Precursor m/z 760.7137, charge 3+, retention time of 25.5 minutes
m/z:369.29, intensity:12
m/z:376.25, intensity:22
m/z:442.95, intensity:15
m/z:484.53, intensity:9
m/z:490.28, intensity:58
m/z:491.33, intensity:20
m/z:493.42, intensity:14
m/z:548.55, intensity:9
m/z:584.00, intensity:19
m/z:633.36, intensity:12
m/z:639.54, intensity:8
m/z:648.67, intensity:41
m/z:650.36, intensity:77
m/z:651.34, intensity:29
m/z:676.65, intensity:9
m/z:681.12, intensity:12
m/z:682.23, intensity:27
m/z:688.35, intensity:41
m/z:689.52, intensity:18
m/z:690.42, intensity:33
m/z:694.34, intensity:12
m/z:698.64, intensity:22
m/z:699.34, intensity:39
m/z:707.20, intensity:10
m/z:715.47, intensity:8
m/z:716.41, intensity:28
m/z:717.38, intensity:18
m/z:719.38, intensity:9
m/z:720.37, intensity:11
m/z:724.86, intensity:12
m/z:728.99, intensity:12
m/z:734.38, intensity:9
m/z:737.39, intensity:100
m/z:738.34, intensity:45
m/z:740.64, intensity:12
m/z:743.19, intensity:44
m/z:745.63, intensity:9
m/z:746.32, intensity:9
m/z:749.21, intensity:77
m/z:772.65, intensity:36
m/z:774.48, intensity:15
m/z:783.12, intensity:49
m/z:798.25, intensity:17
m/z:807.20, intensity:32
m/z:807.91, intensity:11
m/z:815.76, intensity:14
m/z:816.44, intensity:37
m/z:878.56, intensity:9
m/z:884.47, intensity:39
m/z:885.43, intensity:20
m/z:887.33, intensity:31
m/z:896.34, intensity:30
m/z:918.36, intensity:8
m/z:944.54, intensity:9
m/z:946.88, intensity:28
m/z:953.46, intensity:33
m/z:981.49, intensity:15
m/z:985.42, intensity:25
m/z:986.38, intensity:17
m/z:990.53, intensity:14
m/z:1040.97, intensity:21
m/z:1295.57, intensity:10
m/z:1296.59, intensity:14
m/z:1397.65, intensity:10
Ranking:
* LSTSGNRPPANAETFSC(cam)NK(tmt) - almost certain
Modified residues: carbamidomethylation on C17 and a TMT 6/10/11-plex tag on K19; Elemental formula: C92[13C]4H155N28[15N]O33S; From protein: Structural maintenance of chromosomes flexible hinge domain-containing protein 1 (SMCHD1, A6NHR9); Protein's organism: Homo sapiens; Precursor neutral mass: 2279.119 Da
Peak identities: 737.39 (y4), 650.36 (y3), 490.28 (y2), 783.12 (y12(2+)), 738.34 (y4+i), 648.67 (b13(2+)), 699.34 (b14(2+) or b7-17), 884.47 (y5), 772.65 (b15(2+)), 651.34 (y3+i), 716.41 (b7), 985.42 (y6), 376.25 (y1), 1040.97 (y17(2+)), 885.43 (y5+i), 584.00 (b12(2+)), 986.38 (y6+i), 442.95 (y5(2+)), 981.49 (b10), 493.42 (y6(2+)), 815.76 (b16(2+)), 694.34 (y17(3+)), 633.36 (y3-17), 369.29 (y4(2+)), 720.37 (y4-17), 1295.57 (b13), 548.55 (b11(2+)), 734.38 (y11(2+)), 719.38 (y4-18), 639.54 (b13-18(2+))

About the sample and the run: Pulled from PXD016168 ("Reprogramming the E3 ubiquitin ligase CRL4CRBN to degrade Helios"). Organism of origin: Homo sapiens. Protein digestion was performed with trypsin. How were the spectra acquired? On Orbitrap Fusion Lumos, using CID. Fragment m/z values are accurate only to about 0.5.